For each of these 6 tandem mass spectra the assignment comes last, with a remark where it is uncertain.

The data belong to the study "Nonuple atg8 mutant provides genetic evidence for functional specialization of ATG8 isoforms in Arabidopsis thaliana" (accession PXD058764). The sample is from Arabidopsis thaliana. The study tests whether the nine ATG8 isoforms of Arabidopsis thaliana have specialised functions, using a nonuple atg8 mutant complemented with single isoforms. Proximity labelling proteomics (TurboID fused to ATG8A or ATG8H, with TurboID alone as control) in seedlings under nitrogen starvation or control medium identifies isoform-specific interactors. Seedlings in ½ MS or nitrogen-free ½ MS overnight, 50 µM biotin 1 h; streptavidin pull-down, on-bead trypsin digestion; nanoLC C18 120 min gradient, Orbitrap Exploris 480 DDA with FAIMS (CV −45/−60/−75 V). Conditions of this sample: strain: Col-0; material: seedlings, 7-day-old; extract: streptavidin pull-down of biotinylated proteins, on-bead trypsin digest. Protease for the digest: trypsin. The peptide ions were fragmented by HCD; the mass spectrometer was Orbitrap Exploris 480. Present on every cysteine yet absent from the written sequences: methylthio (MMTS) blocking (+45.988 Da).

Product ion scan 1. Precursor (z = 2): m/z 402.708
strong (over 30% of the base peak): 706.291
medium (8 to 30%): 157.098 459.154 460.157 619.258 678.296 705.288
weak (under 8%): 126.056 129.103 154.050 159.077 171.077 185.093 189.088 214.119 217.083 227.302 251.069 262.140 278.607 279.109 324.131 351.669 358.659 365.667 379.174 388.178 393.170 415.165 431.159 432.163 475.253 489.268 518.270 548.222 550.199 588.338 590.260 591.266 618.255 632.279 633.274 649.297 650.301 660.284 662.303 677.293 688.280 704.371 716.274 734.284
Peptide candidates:
1. SEVNIDK | 45%
Fragment matches: {"129.103": "y(1)-H2O", "189.088": "a(2)", "217.083": "b(2)", "262.140": "y(2)", "489.268": "y(4)", "588.338": "y(5)"}

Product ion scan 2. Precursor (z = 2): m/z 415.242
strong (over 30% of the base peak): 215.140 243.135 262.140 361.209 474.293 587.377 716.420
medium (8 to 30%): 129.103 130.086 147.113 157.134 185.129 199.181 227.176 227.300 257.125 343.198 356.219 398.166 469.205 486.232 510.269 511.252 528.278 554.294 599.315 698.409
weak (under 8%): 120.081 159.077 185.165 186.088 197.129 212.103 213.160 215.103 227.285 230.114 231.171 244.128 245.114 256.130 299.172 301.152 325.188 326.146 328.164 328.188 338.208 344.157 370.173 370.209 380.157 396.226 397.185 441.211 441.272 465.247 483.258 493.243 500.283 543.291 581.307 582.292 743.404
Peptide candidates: not identified

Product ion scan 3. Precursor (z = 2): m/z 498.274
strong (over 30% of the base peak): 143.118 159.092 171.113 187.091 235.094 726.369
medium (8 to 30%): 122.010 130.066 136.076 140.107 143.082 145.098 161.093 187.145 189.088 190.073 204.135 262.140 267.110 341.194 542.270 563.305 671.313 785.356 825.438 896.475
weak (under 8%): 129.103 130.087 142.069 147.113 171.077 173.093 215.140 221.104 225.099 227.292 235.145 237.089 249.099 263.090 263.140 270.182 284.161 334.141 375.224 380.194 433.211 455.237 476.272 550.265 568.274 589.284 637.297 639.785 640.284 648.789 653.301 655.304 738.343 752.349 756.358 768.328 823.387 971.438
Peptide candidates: not identified

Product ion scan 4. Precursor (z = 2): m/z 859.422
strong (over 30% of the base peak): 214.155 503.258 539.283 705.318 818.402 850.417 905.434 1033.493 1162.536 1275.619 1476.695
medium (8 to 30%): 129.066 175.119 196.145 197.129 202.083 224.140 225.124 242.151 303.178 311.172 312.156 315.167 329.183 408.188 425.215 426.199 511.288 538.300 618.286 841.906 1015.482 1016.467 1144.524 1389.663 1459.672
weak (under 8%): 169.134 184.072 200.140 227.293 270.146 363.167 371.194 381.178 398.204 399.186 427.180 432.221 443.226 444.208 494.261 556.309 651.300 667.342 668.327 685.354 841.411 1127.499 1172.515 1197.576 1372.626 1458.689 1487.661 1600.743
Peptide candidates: unidentified

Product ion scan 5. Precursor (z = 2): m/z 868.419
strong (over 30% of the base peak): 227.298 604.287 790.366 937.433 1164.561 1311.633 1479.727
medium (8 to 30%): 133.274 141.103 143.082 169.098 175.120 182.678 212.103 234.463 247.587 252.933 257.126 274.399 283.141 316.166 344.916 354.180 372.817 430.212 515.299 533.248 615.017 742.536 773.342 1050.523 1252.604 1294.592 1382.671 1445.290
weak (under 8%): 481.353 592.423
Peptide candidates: not identified

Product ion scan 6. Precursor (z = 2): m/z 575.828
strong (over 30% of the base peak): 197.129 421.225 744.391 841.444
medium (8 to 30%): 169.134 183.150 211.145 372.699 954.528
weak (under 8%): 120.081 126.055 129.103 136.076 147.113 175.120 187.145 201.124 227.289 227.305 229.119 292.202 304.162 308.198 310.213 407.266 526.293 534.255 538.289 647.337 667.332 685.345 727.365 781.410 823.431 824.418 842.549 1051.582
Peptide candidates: unidentified